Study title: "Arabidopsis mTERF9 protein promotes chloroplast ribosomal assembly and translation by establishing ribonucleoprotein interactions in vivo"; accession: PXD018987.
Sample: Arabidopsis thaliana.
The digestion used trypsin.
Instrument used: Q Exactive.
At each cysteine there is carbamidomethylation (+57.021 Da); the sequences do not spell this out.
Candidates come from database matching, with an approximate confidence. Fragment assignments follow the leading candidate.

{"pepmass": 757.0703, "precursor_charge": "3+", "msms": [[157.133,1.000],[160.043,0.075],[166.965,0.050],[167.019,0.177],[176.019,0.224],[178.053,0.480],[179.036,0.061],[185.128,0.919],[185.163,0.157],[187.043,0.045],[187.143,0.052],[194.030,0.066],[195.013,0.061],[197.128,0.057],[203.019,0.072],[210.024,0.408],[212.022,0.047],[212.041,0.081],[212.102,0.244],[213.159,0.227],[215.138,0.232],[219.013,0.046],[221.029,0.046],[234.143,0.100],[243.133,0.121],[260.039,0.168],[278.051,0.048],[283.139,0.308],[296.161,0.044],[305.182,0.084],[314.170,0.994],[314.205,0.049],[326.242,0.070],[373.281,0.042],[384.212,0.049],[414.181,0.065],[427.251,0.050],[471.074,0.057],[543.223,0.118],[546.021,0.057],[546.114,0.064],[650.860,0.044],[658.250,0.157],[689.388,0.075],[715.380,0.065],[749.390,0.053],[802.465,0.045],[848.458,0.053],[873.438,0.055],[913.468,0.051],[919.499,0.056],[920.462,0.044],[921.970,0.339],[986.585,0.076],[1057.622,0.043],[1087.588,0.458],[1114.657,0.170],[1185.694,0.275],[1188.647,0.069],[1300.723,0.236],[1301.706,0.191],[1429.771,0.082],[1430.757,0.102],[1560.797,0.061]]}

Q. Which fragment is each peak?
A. 234.143 is y2 +SK, 305.182 is y3 +A, 689.388 is y6 +REV, 802.465 is y7 +I, 986.585 is y9 +AL, 1057.622 is y10 +A, 1114.657 is y11 +G, 1185.694 is y12 +A, 1300.723 is y13 +N[Deamidated], 650.860 is y13^2, 1429.771 is y14 +E, 715.380 is y14^2, 1560.797 is y15 +M, 873.438 is y17^2 +NA, 921.970 is y18^2 +P, 185.128 is b2 +AI, 314.170 is b3 +E, 427.251 is b4 +L, 913.468 is y18-NH3^2, 296.161 is b3-H2O, 157.133 is a2, 212.102 is internal PN, 215.138 is internal IE-CO, 243.133 is internal IE, 283.139 is internal PNA, 414.181 is internal PNAM, 543.223 is internal PNAME, 658.250 is internal PNAMEN[Deamidated]

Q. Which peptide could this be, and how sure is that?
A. AIELPNAMEN[Deamidated]AGAALIREVASK
Probability: 99%
Also possible: n/a